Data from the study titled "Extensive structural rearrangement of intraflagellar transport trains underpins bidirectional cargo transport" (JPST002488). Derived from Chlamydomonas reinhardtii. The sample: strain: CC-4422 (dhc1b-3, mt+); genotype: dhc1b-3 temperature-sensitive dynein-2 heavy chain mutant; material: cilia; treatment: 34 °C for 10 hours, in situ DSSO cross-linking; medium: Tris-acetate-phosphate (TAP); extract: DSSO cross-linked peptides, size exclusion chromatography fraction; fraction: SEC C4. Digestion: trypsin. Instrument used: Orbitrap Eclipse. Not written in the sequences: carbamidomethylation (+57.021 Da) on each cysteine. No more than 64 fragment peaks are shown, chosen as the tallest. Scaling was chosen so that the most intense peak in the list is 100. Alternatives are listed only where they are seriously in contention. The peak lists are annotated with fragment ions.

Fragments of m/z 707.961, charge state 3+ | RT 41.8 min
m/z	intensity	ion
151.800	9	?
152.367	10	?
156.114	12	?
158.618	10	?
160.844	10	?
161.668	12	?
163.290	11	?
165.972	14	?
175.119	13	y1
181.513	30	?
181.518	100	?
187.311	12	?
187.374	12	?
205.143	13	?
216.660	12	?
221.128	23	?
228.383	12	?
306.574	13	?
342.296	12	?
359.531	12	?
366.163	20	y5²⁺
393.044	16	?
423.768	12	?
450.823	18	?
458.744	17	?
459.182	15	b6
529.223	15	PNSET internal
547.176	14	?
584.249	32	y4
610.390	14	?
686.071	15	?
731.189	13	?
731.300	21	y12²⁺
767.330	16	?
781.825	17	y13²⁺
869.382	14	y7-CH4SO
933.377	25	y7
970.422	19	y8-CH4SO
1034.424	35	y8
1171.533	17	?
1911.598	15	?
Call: GGAGDTTTPNSETSDFFM[Oxidation]DR (90%)
Modifications: oxidation on M18 | Chemical formula: C86H128N24O37S | Theoretical neutral mass: 2120.8593 Da | Share of listed intensity explained: 31% | Backbone bonds with an ion: 8 of 19 | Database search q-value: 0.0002 | Protein: Dynein axonemal intermediate chain 4 (BOP5, Q5XPS1) | Measured neutral mass: 2120.861 Da | Residues the ladder does not order: G1-T6, P9-E12, S14-D15, F17-D19